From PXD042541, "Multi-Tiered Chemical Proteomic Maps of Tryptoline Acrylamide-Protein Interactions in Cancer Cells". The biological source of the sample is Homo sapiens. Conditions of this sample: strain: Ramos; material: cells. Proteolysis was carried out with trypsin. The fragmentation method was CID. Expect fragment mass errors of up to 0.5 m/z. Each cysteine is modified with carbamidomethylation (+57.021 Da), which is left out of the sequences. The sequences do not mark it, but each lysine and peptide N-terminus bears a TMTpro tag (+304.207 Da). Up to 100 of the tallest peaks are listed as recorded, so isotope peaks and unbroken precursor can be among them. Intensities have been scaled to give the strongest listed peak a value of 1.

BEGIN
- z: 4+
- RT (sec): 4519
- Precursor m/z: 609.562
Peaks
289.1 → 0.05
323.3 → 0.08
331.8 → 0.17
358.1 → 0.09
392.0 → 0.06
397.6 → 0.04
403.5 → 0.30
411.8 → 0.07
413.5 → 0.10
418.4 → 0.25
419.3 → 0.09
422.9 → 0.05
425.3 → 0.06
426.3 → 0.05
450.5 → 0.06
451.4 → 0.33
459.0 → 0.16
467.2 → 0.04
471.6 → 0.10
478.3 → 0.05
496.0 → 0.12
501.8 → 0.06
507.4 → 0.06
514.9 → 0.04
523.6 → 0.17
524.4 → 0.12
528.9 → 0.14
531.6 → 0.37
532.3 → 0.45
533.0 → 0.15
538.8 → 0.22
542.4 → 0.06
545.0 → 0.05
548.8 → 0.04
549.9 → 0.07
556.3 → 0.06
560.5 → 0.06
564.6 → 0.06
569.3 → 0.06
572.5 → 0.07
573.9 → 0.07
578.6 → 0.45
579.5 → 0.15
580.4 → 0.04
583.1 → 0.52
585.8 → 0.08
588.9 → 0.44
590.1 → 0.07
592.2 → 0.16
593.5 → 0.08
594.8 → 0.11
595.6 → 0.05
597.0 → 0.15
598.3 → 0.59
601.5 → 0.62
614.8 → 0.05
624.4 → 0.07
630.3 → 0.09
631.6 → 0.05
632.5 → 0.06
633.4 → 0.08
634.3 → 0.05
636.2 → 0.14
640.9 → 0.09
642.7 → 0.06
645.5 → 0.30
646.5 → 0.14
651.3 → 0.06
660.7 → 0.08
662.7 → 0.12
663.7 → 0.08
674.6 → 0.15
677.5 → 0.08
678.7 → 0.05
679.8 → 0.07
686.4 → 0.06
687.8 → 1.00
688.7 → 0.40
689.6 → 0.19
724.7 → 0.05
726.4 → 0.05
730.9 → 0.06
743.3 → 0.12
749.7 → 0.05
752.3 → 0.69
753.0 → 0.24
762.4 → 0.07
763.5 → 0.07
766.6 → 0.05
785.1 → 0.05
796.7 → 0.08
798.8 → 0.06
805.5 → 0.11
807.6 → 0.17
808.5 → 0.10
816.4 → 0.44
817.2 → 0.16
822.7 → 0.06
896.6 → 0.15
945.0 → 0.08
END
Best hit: LLNCQEFAVDLEHHSYR - high
Elemental formula: C101[13C]7H164N28[15N]2O32S | Calculated monoisotopic mass: 2434.2024 Da | Bond coverage: 9 of 16 | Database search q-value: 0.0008 | From protein: Exosome complex component 10 (EXOSC10, Q01780) | Location: 304-320 | Measured neutral mass: 2434.219 Da | Order not shown by the fragments: F7-A8, D10-H14, S15-R17
Ion assignments: y11²⁺ = 687.8, y12²⁺ = 752.3, y9²⁺ = 578.6, b2 = 531.6, b3 = 645.5, b1 = 418.4, b3+i = 646.5, y8²⁺ = 528.9, b4 = 805.5, b8²⁺ = 640.9, b1+i = 419.3, y3 = 425.3